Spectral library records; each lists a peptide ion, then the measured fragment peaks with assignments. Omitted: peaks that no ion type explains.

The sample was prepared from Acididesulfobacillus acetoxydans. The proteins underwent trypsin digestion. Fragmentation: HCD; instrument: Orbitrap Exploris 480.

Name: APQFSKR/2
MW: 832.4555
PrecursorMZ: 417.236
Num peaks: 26
101.072 99 imm Q
141.103 183 a2
158.093 13 y1-NH3
169.098 115 b2
175.120 127 y1
198.124 33 int(PQ-CO)
226.120 122 int(PQ)
279.147 23 b3-H2O
297.158 30 b3
324.186 87 y5-H2O 2+
324.679 141 y5-NH3 2+
333.192 60 y5 2+
372.714 11 y6-H2O 2+
373.205 40 y6-NH3 2+
381.719 999 y6 2+
390.248 98 y3
408.233 35 prec-H2O 2+
408.727 24 prec-NH3 2+
444.227 13 b4
520.292 16 y4-NH3
537.317 455 y4
588.321 10 int(PQFSK)
647.364 30 y5-H2O
648.352 95 y5-NH3
665.377 512 y5
762.428 87 y6
Confidence: high, 99%